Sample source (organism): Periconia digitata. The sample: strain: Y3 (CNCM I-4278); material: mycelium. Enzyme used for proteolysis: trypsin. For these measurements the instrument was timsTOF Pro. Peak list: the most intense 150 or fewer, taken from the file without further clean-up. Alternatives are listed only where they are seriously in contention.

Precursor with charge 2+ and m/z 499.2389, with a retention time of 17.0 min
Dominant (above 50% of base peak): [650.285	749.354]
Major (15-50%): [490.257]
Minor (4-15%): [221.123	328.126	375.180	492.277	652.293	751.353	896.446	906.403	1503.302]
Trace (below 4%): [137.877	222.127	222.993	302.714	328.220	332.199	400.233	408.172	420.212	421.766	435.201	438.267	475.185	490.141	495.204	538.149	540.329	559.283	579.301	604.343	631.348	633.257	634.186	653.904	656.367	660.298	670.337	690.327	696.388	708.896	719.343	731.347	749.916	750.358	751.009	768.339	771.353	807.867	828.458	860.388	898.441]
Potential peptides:
1. TFVC(+57.02)SIDR (0.90)
2. TFVC(+57.02)TVDR (0.10)
Different peptides fit this precursor.
Molecular formula: C42H68N12O14S; Theoretical neutral mass: 996.4699 Da; Mass error: -6.6 ppm; Bonds covered: 3 of 7; Protein: PNPLA domain-containing protein (PDIGIT_LOCUS15570, A0A9W4XS86); Protein positions: 156-163; Species: Periconia digitata; Precursor neutral mass: 996.463 Da
Ions assigned under the best match: 221.123 [a2]; 222.127 [a2 isotope]; 375.180 [y6^2+]; 490.257 [y4]; 633.257 [y5-17]; 650.285 [y5]; 690.327 [b6-18]; 731.347 [y6-18]; 749.354 [y6]; 750.358 [y6 isotope]